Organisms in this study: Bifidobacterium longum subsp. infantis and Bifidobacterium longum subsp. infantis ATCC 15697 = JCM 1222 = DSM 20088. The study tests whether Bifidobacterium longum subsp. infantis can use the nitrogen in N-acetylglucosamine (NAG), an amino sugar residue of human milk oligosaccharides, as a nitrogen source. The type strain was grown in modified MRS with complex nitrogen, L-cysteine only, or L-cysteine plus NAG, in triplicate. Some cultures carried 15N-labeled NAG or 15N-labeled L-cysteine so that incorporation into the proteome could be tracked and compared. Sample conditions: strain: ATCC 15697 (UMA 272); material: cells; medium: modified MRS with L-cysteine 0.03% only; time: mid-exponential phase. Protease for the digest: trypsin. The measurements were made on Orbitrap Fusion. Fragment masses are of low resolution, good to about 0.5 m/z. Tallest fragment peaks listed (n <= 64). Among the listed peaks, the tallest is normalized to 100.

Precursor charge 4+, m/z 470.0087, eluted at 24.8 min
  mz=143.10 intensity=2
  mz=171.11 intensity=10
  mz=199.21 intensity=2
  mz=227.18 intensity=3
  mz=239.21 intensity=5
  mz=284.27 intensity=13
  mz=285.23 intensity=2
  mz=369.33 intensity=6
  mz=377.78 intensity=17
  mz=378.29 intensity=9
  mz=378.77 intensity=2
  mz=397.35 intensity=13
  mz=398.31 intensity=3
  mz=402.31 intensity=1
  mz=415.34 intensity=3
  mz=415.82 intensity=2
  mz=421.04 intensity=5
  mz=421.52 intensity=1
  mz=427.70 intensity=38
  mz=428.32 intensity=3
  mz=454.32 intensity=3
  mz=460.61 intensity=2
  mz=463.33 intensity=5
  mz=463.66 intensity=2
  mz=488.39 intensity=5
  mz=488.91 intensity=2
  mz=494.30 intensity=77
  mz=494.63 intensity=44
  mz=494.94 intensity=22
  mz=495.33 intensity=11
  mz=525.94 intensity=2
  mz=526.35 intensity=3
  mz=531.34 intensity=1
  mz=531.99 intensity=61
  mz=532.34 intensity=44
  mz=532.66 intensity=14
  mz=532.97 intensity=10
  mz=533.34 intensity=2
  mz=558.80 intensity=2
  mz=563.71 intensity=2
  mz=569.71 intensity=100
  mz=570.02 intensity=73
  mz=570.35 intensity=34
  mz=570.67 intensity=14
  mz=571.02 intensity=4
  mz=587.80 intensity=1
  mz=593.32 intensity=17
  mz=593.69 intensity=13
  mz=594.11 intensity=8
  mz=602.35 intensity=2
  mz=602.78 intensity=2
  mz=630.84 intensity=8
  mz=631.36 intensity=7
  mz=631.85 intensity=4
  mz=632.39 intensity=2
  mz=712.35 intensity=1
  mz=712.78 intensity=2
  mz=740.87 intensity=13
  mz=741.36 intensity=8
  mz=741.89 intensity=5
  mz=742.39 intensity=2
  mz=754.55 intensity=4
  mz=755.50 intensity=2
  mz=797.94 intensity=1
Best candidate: VAILGYGSQGHAHALNLR
P(correct): 70%
Other possibilities: VAIIGYGSQGHAHALNLR (30%)
I/L variants: identical fragment masses.
Assigned peaks (top candidate):
  mz=143.10 intensity=2 annotation=a(2)
  mz=171.11 intensity=10 annotation=b(2)
  mz=199.21 intensity=2 annotation=?
  mz=227.18 intensity=3 annotation=?
  mz=239.21 intensity=5 annotation=?
  mz=284.27 intensity=13 annotation=b(3)
  mz=285.23 intensity=2 annotation=?
  mz=369.33 intensity=6 annotation=?
  mz=377.78 intensity=17 annotation=?
  mz=378.29 intensity=9 annotation=?
  mz=378.77 intensity=2 annotation=?
  mz=397.35 intensity=13 annotation=b(4)
  mz=398.31 intensity=3 annotation=b(4) 13C
  mz=402.31 intensity=1 annotation=?
  mz=415.34 intensity=3 annotation=?
  mz=415.82 intensity=2 annotation=?
  mz=421.04 intensity=5 annotation=?
  mz=421.52 intensity=1 annotation=?
  mz=427.70 intensity=38 annotation=?
  mz=428.32 intensity=3 annotation=?
  mz=454.32 intensity=3 annotation=b(5)
  mz=460.61 intensity=2 annotation=?
  mz=463.33 intensity=5 annotation=?
  mz=463.66 intensity=2 annotation=?
  mz=488.39 intensity=5 annotation=?
  mz=488.91 intensity=2 annotation=?
  mz=494.30 intensity=77 annotation=?
  mz=494.63 intensity=44 annotation=?
  mz=494.94 intensity=22 annotation=y(9)(2+)
  mz=495.33 intensity=11 annotation=?
  mz=525.94 intensity=2 annotation=?
  mz=526.35 intensity=3 annotation=?
  mz=531.34 intensity=1 annotation=?
  mz=531.99 intensity=61 annotation=y(15)(3+)
  mz=532.34 intensity=44 annotation=?
  mz=532.66 intensity=14 annotation=?
  mz=532.97 intensity=10 annotation=?
  mz=533.34 intensity=2 annotation=?
  mz=558.80 intensity=2 annotation=y(10)(2+)
  mz=563.71 intensity=2 annotation=?
  mz=569.71 intensity=100 annotation=y(16)(3+)
  mz=570.02 intensity=73 annotation=?
  mz=570.35 intensity=34 annotation=?
  mz=570.67 intensity=14 annotation=?
  mz=571.02 intensity=4 annotation=?
  mz=587.80 intensity=1 annotation=?
  mz=593.32 intensity=17 annotation=y(11)-H2O(2+) or y(17)(3+)
  mz=593.69 intensity=13 annotation=?
  mz=594.11 intensity=8 annotation=?
  mz=602.35 intensity=2 annotation=?
  mz=602.78 intensity=2 annotation=?
  mz=630.84 intensity=8 annotation=y(12)(2+)
  mz=631.36 intensity=7 annotation=?
  mz=631.85 intensity=4 annotation=?
  mz=632.39 intensity=2 annotation=?
  mz=712.35 intensity=1 annotation=?
  mz=712.78 intensity=2 annotation=?
  mz=740.87 intensity=13 annotation=y(14)(2+)
  mz=741.36 intensity=8 annotation=?
  mz=741.89 intensity=5 annotation=?
  mz=742.39 intensity=2 annotation=?
  mz=754.55 intensity=4 annotation=?
  mz=755.50 intensity=2 annotation=?
  mz=797.94 intensity=1 annotation=?